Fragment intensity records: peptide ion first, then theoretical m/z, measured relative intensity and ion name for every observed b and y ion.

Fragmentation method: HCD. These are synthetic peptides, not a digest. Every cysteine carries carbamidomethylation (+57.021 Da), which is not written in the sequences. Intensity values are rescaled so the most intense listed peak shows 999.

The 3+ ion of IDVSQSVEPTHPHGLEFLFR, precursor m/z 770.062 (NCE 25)
175.1190 : 77 (y1), 229.1183 : 621 (b2), 328.1867 : 243 (b3), 415.2187 : 184 (b4), 543.2773 : 126 (b5), 558.3035 : 97 (y9^2),
626.8329 : 59 (y10^2), 630.3093 : 102 (b6), 677.3568 : 54 (y11^2), 711.3824 : 78 (y5), 725.8831 : 650 (y12^2), 742.8600 : 79 (b14^2),
790.4044 : 462 (y13^2), 839.9387 : 457 (y14^2), 883.4547 : 999 (y15^2), 947.4839 : 332 (y16^2), 990.9999 : 745 (y17^2), 1040.5342 : 435 (y18^2),
1098.0476 : 124 (y19^2), 1115.5996 : 142 (y9)

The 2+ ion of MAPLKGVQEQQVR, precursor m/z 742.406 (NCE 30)
175.1190 : 37 (y1), 203.0849 : 34 (b2), 274.1874 : 30 (y2), 300.1376 : 62 (b3), 536.2989 : 266 (y9^2), 592.8409 : 54 (y10^2),
641.3673 : 999 (y11^2), 676.8859 : 138 (y12^2), 787.4057 : 158 (y6), 886.4741 : 72 (y7), 943.4955 : 704 (y8), 1071.5906 : 161 (y9),
1281.7274 : 47 (y11)

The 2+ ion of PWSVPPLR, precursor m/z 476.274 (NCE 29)
175.1190 : 43 (y1), 241.6579 : 23 (y4^2), 284.1393 : 319 (b2), 288.2030 : 2 (y2), 291.1921 : 2 (y5^2), 371.1714 : 143 (b3),
385.2558 : 29 (y3), 427.7478 : 10 (y7^2), 470.2398 : 24 (b4), 482.3085 : 625 (y4), 567.2925 : 3 (b5), 581.3770 : 121 (y5),
668.4090 : 999 (y6), 854.4883 : 316 (y7)

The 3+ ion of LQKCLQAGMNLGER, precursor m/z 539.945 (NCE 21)
175.1190 : 45 (y1), 242.1499 : 275 (b2), 304.1616 : 47 (y2), 360.1789 : 38 (y6^2), 361.1830 : 334 (y3), 386.2127 : 211 (b6^2),
421.7313 : 169 (b7^2), 424.2082 : 54 (y8^2), 450.2420 : 91 (b8^2), 474.2671 : 177 (y4), 488.2375 : 54 (y9^2), 515.7623 : 89 (b9^2),
572.7837 : 122 (b10^2), 588.3100 : 489 (y5), 629.3257 : 153 (b11^2), 643.3596 : 53 (b5), 688.8423 : 999 (y12^2), 719.3505 : 247 (y6),
722.3578 : 37 (b13^2), 752.8716 : 372 (y13^2), 771.4182 : 46 (b6), 776.3719 : 535 (y7), 847.4091 : 449 (y8), 1030.5172 : 30 (b9)

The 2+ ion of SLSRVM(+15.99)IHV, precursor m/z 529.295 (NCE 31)
118.0863 : 29 (y1), 201.1234 : 169 (b2), 255.1452 : 999 (y2), 272.1661 : 15 (b5^2), 288.1554 : 8 (b3), 345.6838 : 190 (b6^2),
368.2292 : 85 (y3), 402.2258 : 32 (b7^2), 429.2367 : 35 (y7^2), 444.2565 : 99 (b4), 470.7553 : 841 (b8^2), 485.7787 : 33 (y8^2),
515.2646 : 23 (y4), 543.3250 : 90 (b5), 614.3331 : 27 (y5), 690.3604 : 417 (b6), 803.4444 : 976 (b7), 857.4662 : 107 (y7),
940.5033 : 55 (b8)

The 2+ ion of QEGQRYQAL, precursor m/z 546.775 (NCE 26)
132.1019 : 472 (y1), 203.1390 : 630 (y2), 258.1085 : 275 (b2), 331.1976 : 81 (y3), 381.6801 : 399 (b6^2), 445.7094 : 199 (b7^2),
481.2279 : 460 (b8^2), 650.3621 : 180 (y5), 762.3529 : 141 (b6), 835.4421 : 999 (y7), 890.4115 : 283 (b7), 964.4847 : 266 (y8)

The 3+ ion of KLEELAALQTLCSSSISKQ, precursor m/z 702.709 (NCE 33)
147.0764 : 999 (y1), 242.1863 : 90 (b2), 275.1714 : 399 (y2), 307.1814 : 15 (b5^2), 342.7000 : 52 (b6^2), 362.2034 : 705 (y3),
371.2289 : 71 (b3), 378.2185 : 116 (b7^2), 434.7606 : 130 (b8^2), 448.7108 : 96 (y8^2), 475.2875 : 138 (y4), 498.7899 : 45 (b9^2),
500.2715 : 71 (b4), 505.2528 : 26 (y9^2), 549.3137 : 222 (b10^2), 562.3195 : 190 (y5), 613.3555 : 193 (b5), 649.3515 : 232 (y6),
684.3926 : 390 (b6), 736.3835 : 391 (y7), 755.4298 : 976 (b7), 868.5139 : 525 (b8), 896.4142 : 619 (y8), 980.5246 : 31 (b18^2),
996.5724 : 227 (b9), 1009.4983 : 166 (y9), 1097.6201 : 169 (b10), 1110.5459 : 164 (y10), 1210.7042 : 55 (b11)

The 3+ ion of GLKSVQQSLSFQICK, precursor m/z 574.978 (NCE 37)
147.1128 : 295 (y1), 171.1128 : 391 (b2), 299.2078 : 46 (b3), 307.1435 : 999 (y2), 307.1870 : 66 (b6^2), 348.1809 : 26 (y5^2),
371.2163 : 28 (b7^2), 386.2398 : 108 (b4), 414.7323 : 40 (b8^2), 420.2275 : 488 (y3), 485.3082 : 188 (b5), 548.2861 : 173 (y4),
613.3668 : 342 (b6), 695.3545 : 312 (y5), 782.3865 : 960 (y6), 828.4574 : 128 (b8), 833.4532 : 35 (y14^2), 895.4706 : 218 (y7),
982.5026 : 147 (y8)

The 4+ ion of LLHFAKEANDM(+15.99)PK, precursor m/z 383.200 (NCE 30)
147.1128 : 444 (y1), 182.6208 : 20 (b3^2), 227.1754 : 41 (b2), 244.1656 : 999 (y2), 364.2343 : 254 (b3), 391.2010 : 267 (y3),
435.2082 : 912 (y11^3), 455.7609 : 70 (b8^2), 461.8957 : 38 (b12^3), 472.9029 : 261 (y12^3), 474.7264 : 209 (y8^2), 506.2279 : 406 (y4),
510.2449 : 175 (y9^2), 511.3027 : 55 (b4), 570.2958 : 80 (b10^2), 582.3398 : 85 (b5), 583.7792 : 551 (y10^2), 620.2708 : 250 (y5),
652.3086 : 189 (y11^2), 691.3079 : 279 (y6), 820.3505 : 250 (y7), 948.4455 : 78 (y8)